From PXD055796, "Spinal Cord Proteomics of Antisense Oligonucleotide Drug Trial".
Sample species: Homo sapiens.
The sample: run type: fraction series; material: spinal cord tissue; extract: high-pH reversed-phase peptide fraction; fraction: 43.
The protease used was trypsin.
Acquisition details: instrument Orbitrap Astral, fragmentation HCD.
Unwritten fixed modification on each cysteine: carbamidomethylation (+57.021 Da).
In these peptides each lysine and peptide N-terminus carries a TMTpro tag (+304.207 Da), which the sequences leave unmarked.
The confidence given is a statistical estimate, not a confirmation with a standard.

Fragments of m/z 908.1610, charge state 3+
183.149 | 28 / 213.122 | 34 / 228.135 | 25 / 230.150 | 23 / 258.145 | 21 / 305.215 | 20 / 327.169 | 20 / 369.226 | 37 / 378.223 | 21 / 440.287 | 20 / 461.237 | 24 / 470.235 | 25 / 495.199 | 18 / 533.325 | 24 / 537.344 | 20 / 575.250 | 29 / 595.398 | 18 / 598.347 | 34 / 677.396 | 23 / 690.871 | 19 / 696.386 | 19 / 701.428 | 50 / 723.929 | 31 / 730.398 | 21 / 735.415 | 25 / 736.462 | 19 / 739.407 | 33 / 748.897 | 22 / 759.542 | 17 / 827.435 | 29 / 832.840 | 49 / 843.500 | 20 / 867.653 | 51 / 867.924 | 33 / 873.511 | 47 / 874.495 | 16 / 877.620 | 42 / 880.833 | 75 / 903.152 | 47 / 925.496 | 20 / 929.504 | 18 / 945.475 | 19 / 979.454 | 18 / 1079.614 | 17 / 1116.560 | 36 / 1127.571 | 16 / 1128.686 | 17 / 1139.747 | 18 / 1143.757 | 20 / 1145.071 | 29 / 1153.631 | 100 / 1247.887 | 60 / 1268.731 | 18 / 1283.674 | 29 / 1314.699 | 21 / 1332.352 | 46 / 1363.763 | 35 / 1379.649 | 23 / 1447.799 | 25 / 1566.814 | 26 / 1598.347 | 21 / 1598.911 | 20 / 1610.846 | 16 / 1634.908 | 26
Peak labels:
whole tag	305.22
b2	533.33
b9++	690.87
b3	696.39
y12++	827.44
y7	1116.56
b17-H2O++	1127.57
y11	1566.81
Putative peptide: LDYFLLSHSLLPALCDSK with a sodium ion in place of a proton (+21.982 Da); the site is not settled (confidence 0.25)
Observed mass: 2721.461 Da